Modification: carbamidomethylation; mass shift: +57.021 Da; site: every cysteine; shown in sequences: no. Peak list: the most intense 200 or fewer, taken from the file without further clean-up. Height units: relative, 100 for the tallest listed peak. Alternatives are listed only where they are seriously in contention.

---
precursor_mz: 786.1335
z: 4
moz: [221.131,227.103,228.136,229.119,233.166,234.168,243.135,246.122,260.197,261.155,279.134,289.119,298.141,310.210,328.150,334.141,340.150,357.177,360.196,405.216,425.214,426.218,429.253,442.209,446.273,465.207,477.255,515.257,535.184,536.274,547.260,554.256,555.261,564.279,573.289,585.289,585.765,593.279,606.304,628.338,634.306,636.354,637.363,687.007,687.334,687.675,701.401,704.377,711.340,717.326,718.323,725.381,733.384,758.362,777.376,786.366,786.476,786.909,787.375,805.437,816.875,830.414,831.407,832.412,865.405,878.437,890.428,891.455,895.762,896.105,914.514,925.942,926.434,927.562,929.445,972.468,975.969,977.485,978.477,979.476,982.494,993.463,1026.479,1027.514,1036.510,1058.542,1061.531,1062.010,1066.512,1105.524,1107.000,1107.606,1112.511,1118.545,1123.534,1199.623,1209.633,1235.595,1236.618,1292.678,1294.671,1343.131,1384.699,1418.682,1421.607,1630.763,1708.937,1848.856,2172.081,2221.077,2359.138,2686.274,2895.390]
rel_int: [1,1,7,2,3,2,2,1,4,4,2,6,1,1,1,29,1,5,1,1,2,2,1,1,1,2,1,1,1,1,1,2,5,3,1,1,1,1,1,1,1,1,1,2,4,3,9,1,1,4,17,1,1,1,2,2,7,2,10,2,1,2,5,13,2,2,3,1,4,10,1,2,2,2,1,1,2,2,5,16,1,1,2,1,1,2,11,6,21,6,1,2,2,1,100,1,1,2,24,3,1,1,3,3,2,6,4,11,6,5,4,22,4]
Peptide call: NIEVPETHVATFECEVSHFN[Deamidated]VPSAWLK
Match confidence: low
Runners-up: none in contention
Observed mass: 3140.505 Da
Marked peaks: y2 = 260.197, y3 = 446.273, y6 = 701.401, y10 = 1199.623, y16^2+ = 975.969, y17^2+ = 1026.479, y18^2+ = 1062.010, y20 = 2359.138, y23 = 2686.274, y23^3+ = 896.105, b2 = 228.136, b3 = 357.177, y3-17 = 429.253, b3-17 = 340.150, b5-17 = 536.274

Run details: The specimen is from Danio rerio. Conditions of this sample: material: regenerating mandible tissue. Digest: trypsin. Acquisition instrument: Q Exactive HF. The software merged each recognised isotope cluster into one peak at charge 1.